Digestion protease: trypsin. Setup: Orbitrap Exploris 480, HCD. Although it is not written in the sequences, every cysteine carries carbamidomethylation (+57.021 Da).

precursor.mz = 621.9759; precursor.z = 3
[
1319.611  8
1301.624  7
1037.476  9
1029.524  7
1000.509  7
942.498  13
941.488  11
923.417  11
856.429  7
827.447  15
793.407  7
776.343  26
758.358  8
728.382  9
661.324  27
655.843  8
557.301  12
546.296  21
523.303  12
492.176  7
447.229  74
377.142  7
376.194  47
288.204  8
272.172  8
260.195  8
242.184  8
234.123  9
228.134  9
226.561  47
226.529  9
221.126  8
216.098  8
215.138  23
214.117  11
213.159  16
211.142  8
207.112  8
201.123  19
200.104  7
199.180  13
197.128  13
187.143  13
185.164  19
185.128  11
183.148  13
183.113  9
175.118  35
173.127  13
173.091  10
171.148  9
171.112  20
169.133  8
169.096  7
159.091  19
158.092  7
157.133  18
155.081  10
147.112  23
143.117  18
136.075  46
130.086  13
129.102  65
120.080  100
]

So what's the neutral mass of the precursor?
From (m/z − 1.00728) × 3 we get 1862.906 Da.

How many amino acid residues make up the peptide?
The peptide is 17 residues long.

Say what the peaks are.
y1 +R 175.12, y4 +GSG 376.19, y5 +A 447.23, y6 +V 546.30, y7 +D 661.32, y8 +D 776.34, y9 +F 923.42, b2 +LK 242.18, b6 728.38, b7 +V 827.45, b8 +N 941.49, y1-NH3 158.09, internal AGS 216.10, internal VAG 228.13, internal NFD 377.14, immonium F 120.08, b8+i 942.50

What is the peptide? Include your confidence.
1) LKELDEVNFDDVAGSGR 0.99